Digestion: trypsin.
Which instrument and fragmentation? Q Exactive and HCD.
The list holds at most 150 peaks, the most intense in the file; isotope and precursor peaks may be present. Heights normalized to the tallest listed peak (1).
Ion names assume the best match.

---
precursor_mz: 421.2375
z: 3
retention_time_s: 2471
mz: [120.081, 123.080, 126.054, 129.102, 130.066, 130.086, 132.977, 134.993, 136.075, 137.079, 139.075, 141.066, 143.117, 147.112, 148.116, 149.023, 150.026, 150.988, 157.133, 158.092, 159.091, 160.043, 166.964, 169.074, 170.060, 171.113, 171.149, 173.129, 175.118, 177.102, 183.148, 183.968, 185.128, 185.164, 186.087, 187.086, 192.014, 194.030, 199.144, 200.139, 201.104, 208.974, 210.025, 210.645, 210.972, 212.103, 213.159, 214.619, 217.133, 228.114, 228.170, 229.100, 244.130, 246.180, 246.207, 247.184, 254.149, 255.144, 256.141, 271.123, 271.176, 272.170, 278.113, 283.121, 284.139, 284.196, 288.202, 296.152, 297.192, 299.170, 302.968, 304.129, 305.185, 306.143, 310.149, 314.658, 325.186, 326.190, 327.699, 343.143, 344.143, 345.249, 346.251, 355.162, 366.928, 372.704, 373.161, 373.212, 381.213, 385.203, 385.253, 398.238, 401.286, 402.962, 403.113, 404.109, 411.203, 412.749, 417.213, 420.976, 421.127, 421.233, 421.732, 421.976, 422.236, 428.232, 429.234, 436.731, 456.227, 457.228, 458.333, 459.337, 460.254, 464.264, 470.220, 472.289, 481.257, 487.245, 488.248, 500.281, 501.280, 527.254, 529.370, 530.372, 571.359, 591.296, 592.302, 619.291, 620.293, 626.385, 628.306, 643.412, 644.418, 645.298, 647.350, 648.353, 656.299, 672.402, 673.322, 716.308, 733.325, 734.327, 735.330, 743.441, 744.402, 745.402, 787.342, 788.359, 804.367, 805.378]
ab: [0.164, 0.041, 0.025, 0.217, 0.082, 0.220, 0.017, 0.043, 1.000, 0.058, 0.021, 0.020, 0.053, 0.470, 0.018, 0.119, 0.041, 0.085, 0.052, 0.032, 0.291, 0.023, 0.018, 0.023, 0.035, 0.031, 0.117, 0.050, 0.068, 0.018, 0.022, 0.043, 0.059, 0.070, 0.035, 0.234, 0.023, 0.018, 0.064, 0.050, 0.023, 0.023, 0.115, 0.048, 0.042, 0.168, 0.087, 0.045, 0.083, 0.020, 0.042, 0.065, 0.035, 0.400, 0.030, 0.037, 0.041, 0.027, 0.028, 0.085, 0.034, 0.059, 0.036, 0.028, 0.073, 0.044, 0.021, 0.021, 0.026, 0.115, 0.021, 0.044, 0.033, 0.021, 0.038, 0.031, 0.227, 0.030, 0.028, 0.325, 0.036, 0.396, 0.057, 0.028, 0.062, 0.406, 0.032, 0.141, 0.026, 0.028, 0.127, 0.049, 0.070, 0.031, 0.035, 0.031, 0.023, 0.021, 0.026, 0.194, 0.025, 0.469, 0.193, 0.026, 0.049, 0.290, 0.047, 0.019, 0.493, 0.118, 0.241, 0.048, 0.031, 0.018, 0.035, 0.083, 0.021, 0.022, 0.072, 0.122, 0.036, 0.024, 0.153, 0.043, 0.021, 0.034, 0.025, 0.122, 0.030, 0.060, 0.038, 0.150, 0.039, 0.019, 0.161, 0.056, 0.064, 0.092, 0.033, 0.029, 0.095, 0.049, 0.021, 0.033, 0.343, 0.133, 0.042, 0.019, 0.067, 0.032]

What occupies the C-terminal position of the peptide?
Lysine (K).

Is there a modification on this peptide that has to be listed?
None to report.

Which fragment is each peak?
y1-18 at 129.102 | y1-17 at 130.086 | imm. Y at 136.075 | imm. Y isotope at 137.079 | y1 at 147.112 | y1 isotope at 148.116 | int(AL-28) at 157.133 | int(NA-28) at 158.092 | int(VV-28) at 171.149 | y3^2 at 173.129 | int(AL) at 185.128 | int(LV-28) at 185.164 | int(NA) at 186.087 | int(VV) at 199.144 | a2 at 201.104 | int(PN) at 212.103 | int(LV) at 213.159 | y2-18 at 228.170 | b2 at 229.100 | y2 at 246.180 | y2 isotope at 247.184 | int(YN) at 278.113 | int(ALV) at 284.196 | int(NAL) at 299.170 | int(PNI) at 325.186 | int(PNI) isotope at 326.190 | b3 at 343.143 | b3 isotope at 344.143 | y3 at 345.249 | y3 isotope at 346.251 | int(NALV) at 398.238 | prec^3 at 421.233 | a4 at 428.232 | a4 isotope at 429.234 | b4 at 456.227 | b4 isotope at 457.228 | y4 at 458.333 | y4 isotope at 459.337 | int(PNIY) at 488.248 | y5 at 529.370 | y5 isotope at 530.372 | a5 at 591.296 | a5 isotope at 592.302 | b5 at 619.291 | b5 isotope at 620.293 | y6-17 at 626.385 | y6 at 643.412 | y6 isotope at 644.418 | b6-17 at 716.308 | b6 at 733.325 | b6 isotope at 734.327 | b6 2nd isotope at 735.330 | b7-17 at 787.342 | b7 at 804.367

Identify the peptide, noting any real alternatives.
MPNIYNALVVK [0.99]

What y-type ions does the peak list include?
y1, y2, y3, y4, y5 and y6.

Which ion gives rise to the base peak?
The peak at m/z 136.075 is assigned to imm. Y, which represents the immonium ion of tyrosine.

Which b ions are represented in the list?
b2, b3, b4, b5, b6 and b7.